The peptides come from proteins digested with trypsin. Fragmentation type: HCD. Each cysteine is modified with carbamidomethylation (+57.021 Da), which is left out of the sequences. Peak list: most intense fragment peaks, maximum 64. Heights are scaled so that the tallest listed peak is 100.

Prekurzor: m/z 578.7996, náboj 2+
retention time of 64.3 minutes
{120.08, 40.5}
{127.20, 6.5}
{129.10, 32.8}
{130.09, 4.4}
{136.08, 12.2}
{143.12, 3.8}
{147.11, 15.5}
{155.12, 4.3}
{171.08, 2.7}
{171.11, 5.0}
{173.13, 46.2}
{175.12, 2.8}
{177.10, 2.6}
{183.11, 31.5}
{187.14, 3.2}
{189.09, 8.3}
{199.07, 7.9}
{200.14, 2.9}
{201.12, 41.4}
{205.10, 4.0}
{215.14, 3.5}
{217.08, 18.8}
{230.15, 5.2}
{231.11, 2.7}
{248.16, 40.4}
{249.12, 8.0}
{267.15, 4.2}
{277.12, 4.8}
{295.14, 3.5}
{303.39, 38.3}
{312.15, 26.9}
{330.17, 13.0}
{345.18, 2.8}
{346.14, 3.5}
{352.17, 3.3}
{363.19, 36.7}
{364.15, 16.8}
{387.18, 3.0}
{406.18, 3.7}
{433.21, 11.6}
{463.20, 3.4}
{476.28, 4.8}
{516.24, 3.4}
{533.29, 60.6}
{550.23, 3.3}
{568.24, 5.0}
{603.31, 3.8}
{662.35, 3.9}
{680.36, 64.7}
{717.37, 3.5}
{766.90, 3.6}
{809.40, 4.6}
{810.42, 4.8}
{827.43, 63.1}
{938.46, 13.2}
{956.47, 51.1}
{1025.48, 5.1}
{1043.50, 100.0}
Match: ISEFFGIDTK 99%
Chemical formula: C54H81N11O17
Calculated mass: 1155.5812 Da
Explained intensity: 87%
Cleavages seen: 9 of 9
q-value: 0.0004
Precursor neutral mass: 1155.585 Da
Peaks accounted for: 147.11 y1+ | 248.16 y2+ | 363.19 y3+ | 476.28 y4+ | 533.29 y5+ | 267.15 y5++ | 680.36 y6+ | 827.43 y7+ | 956.47 y8+ | 1043.50 y9+ | 201.12 b2+ | 330.17 b3+ | 129.10 y1-H2O+ | 130.09 y1-NH3+ | 230.15 y2-H2O+ | 345.18 y3-H2O+ | 662.35 y6-H2O+ | 938.46 y8-H2O+ | 183.11 b2-H2O+ | 312.15 b3-H2O+ | 173.13 a2+ | 143.12 internal GI-CO | 171.11 internal GI | 177.10 internal FG-CO | 189.09 internal SE-CO | 199.07 internal SE-H2O | 205.10 internal FG | 217.08 internal SE | 249.12 internal EF-CO | 277.12 internal EF | 295.14 internal FF | 346.14 internal SEF-H2O | 352.17 internal FFG | 364.15 internal SEF | 387.18 internal GIDT | 433.21 internal FGID | 120.08 imm. F